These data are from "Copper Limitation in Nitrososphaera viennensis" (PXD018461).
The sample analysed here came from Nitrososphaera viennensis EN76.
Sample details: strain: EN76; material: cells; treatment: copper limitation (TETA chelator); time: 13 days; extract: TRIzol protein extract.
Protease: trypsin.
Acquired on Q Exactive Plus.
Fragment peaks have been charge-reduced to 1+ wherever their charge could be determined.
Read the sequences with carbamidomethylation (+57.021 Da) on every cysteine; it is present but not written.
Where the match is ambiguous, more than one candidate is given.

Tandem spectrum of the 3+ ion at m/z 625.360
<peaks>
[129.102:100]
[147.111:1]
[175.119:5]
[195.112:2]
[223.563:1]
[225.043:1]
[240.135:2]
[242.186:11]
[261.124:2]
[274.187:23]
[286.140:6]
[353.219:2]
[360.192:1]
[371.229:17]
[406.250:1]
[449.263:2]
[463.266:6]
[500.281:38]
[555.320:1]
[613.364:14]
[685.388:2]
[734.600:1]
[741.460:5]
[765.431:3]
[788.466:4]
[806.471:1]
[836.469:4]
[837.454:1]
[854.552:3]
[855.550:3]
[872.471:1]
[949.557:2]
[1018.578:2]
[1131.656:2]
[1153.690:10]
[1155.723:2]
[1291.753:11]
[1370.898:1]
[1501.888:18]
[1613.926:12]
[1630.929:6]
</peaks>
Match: KGSFVIVGHLAPYVMKK [fairly confident]
Formula: C89H144N22O20S; Theoretical neutral mass: 1873.0648 Da; Share of listed intensity explained: 38%; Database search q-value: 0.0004; Source protein: Putative adenylate kinase (NVIE_022570, A0A060HIW5); Location: 72-88; Measured neutral mass: 1873.058 Da; Order not shown by the fragments: K1-G8, P12-Y13, M15-K16
Marked peaks: 129.102 y1-H2O+ | 147.111 y1+ | 195.112 y3-NH3++ | 406.250 y3+ | 463.266 b9++ | 555.320 b11++ | 685.388 b13++ | 765.431 y6+ | 788.466 b8+ | 836.469 y7+ | 949.557 y8+